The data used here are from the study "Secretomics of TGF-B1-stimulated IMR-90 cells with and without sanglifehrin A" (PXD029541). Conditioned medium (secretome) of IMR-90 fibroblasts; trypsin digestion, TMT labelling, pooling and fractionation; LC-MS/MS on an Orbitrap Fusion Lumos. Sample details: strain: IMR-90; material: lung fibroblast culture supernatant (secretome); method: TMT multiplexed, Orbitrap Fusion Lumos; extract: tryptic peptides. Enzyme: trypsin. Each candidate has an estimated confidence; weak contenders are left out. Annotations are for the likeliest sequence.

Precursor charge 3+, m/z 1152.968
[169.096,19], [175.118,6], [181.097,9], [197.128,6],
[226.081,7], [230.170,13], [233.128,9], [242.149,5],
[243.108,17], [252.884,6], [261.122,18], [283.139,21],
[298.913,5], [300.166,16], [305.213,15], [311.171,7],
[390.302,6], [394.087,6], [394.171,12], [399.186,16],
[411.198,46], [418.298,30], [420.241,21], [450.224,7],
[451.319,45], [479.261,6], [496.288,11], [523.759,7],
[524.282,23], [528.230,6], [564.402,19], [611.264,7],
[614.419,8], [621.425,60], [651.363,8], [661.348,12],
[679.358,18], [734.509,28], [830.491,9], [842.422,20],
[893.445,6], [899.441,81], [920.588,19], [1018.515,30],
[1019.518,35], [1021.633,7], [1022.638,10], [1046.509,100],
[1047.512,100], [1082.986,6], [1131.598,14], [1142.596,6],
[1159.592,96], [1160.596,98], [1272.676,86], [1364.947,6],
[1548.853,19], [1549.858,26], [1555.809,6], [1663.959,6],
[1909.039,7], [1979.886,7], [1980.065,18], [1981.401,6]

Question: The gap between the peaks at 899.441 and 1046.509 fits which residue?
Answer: Measured gap 147.068 versus residue mass 147.068: a match to phenylalanine (F).

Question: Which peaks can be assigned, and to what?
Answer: 451.319 -> y(1)+ +K[TMTpro], 564.402 -> y(2)+ +L, 621.425 -> y(3)+ +G, 734.509 -> y(4)+ +L, 920.588 -> y(5)+ +W, 1021.633 -> y(6)+ +T, 1548.853 -> y(11)+, 420.241 -> b(1)+ +[TMTpro]-D, 679.358 -> b(4)+ +TGT, 842.422 -> b(5)+ +Y, 899.441 -> b(6)+ +G, 1046.509 -> b(7)+ +F, 1159.592 -> b(8)+ +L, 1272.676 -> b(9)+ +L, 1909.039 -> b(15)+, 661.348 -> b(4)-H2O+, 651.363 -> a(4)+, 1018.515 -> a(7)+, 1131.598 -> a(8)+, 169.096 -> int(PA), 242.149 -> int(QI), 243.108 -> int(NQ), 283.139 -> int(PAN), 399.186 -> int(PTAE), 411.198 -> int(PANQ), 524.282 -> int(PANQI), 528.230 -> int(PTAEE), 305.213 -> whole tag, 1019.518 -> a(7)+ isotope, 1047.512 -> b(7)+ isotope, 1160.596 -> b(8)+ isotope, 1549.858 -> y(11)+ isotope

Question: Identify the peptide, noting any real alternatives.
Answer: [TMTpro]-DTGTYGFLLPANQIIPTAEETWLGLK[TMTpro]
Estimated probability: 0.99

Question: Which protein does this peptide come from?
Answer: Carboxypeptidase A4 (CPA4, Q9UI42), residues 385 to 410.